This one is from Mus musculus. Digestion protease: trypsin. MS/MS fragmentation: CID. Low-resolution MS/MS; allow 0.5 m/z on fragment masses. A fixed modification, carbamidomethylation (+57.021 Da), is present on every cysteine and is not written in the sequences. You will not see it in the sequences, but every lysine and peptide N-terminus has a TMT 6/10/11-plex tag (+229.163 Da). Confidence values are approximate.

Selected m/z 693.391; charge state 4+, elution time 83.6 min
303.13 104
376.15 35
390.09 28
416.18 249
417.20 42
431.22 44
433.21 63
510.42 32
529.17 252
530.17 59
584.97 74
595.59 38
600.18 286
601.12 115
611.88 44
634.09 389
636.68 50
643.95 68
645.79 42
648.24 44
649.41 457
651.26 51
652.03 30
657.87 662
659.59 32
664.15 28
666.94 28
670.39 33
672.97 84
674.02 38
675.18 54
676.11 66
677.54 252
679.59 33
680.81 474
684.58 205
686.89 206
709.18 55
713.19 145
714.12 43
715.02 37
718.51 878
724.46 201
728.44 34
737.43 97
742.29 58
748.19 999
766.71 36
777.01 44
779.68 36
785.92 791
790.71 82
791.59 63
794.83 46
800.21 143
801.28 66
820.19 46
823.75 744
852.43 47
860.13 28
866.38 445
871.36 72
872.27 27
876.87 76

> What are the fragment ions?
y2 at 303.13; y3 at 416.18; y4 at 529.17; y5 at 600.18; y6 at 713.19; y7 at 800.21; y8 at 871.36; y13 2+ at 737.43; b10 2+ at 649.41; b12 2+ at 790.71; b15 3+ at 634.09; b16 3+ at 657.87; b17 3+ at 686.89; b18 3+ at 724.46; b19 3+ at 748.19; b20 3+ at 785.92; b22 3+ at 866.38; y3 iso1 at 417.20; y4 iso1 at 530.17; y5 iso1 at 601.12; y6 iso1 at 714.12; y7 iso1 at 801.28; y8 iso1 at 872.27

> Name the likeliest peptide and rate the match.
IGLIHGHQVIPWGDM(ox)ASLALLQR, 0.99

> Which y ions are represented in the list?
y2, y3, y4, y5, y6, y7, y8 and y13.